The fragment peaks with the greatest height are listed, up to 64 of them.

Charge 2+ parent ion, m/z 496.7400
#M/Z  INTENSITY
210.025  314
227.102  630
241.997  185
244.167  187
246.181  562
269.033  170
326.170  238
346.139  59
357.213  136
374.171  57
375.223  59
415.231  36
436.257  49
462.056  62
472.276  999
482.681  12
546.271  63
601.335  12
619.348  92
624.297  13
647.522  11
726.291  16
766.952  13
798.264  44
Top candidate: (-17.03)-QDFFPEVK
Match probability: 99%
Other contenders: none found
Modifications: cyclisation to pyroglutamate on the N-terminus | Calculated mass: 991.4651 Da | Share of listed intensity explained: 71% | Bonds covered: 4 of 7 | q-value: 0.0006 | Source protein: Fibrinogen alpha chain (LOC106578169, A0A1S3N9Y0) | Species: Salmo salar | Neutral mass: 991.465 Da | Residues whose order the peaks leave open: Q1-F3, V7-K8
Peaks accounted for:
  227.102 internal PE
  246.181 y2
  326.170 internal PEV
  346.139 a3
  357.213 y3-H2O
  374.171 internal FPE
  375.223 y3
  472.276 y4
  601.335 y5-H2O
  619.348 y5

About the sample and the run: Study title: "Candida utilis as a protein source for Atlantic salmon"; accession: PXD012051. Material from Salmo salar was analysed. Experimental condition: material: blood plasma. Proteins were proteolysed with trypsin. Acquisition was done on Q Exactive.